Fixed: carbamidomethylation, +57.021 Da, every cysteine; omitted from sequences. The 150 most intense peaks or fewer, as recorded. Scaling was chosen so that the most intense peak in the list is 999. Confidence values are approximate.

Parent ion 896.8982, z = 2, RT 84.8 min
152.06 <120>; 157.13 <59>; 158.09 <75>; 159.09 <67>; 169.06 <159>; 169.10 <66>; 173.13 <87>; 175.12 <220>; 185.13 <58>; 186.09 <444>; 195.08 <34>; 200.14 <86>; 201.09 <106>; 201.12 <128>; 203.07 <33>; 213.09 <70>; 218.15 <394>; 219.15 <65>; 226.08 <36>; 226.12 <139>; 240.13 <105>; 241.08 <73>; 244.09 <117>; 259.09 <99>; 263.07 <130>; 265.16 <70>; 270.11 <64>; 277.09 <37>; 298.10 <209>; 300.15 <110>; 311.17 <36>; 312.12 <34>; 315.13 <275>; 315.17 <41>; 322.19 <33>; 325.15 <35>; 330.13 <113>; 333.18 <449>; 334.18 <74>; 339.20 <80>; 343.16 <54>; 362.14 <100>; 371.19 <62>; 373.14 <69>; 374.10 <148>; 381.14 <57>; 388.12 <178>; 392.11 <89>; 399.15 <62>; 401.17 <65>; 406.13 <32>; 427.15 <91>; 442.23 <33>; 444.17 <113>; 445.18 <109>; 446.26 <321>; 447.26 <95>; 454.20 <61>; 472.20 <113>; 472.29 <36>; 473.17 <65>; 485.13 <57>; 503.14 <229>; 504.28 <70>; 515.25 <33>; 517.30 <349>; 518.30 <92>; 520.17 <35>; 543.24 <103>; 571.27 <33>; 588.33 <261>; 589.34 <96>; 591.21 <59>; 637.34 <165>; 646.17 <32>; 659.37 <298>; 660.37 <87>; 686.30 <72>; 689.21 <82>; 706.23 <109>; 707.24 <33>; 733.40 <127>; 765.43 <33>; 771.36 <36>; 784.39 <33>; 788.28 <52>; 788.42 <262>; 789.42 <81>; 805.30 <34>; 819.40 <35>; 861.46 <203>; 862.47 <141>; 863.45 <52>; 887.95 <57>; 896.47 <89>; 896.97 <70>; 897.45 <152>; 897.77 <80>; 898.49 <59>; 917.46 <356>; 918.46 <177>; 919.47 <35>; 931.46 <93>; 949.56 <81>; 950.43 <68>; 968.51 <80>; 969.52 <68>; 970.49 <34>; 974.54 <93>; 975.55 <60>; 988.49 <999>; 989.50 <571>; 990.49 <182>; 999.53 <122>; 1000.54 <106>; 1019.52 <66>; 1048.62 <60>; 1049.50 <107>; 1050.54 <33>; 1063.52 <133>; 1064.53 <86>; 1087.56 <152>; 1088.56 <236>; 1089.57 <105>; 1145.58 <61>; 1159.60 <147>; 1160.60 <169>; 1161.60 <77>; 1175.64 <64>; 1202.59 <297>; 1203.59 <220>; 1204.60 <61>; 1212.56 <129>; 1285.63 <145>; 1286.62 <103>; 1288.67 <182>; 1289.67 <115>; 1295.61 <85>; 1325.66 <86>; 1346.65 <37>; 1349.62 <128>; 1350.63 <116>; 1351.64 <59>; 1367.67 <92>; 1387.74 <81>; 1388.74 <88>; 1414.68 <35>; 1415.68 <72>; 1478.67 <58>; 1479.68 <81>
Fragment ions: y2 at 218.15; y3 at 333.18; y4 at 446.26; y5 at 517.30; y6 at 588.33; y7 at 659.37; y8 at 788.42; y9 at 917.46; y10 at 988.49; y11 at 1087.56; y12 at 1202.59; y13 at 1349.62; y14 at 1478.67; b2 at 186.09; b3 at 315.13; b4 at 444.17; b5 at 591.21; b6 at 706.23; b7 at 805.30; y2-H2O at 200.14; y2-NH3 at 201.12; y3-H2O at 315.17; y10-H2O at 970.49; y13-CH4SO at 1285.63; y14-CH4SO at 1414.68; b2-NH3 at 169.06; b3-NH3 at 298.10; b4-NH3 at 427.15; b6-NH3 at 689.21; b7-NH3 at 788.28; a2 at 158.09; internal AL-CO at 157.13; internal AL at 185.13; internal AE at 201.09; internal NE-H2O at 226.08; internal EE-H2O at 241.08; internal NE at 244.09; internal EE at 259.09; internal M[+15.9949]D at 263.07; internal EM[+15.9949] at 277.09; internal VAE at 300.15; internal AEE-H2O at 312.12; internal AEE at 330.13; internal EAAA at 343.16; internal M[+15.9949]DV at 362.14; internal AALD at 371.19; internal NEE at 373.14; internal EM[+15.9949]D-H2O at 374.10; internal EEM[+15.9949]-H2O at 388.12; internal EM[+15.9949]D at 392.11; internal AEEA at 401.17; internal EEM[+15.9949] at 406.13; internal NEEM[+15.9949] at 520.17; y2 iso1 at 219.15; y3 iso1 at 334.18; y4 iso1 at 447.26; y5 iso1 at 518.30; y6 iso1 at 589.34; y7 iso1 at 660.37; b6 iso1 at 707.24; y8 iso1 at 789.42; y9 iso1 at 918.46; y10 iso1 at 989.50; y10 iso2 at 990.49; y12 iso1 at 1203.59; y12 iso2 at 1204.60; y13-CH4SO iso1 at 1286.62; y13 iso1 at 1350.63; y13 iso2 at 1351.64; y14 iso1 at 1479.68
Peptide: ANEEM[+15.9949]DVAEEAAALDAK
Probability: 99%
Error: -0.8 ppm
From protein: Acetyl-coenzyme A carboxylase carboxyl transferase subunit alpha (accA, Q5LME7)
Neutral mass: 1791.782 Da

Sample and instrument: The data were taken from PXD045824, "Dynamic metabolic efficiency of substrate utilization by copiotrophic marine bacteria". Species in the dataset: Alteromonas macleodii and Ruegeria pomeroyi DSS-3. The sample: strain: DSS-3; material: cells; medium: glucose + acetate. Enzyme: trypsin. MS/MS acquired on Orbitrap Fusion.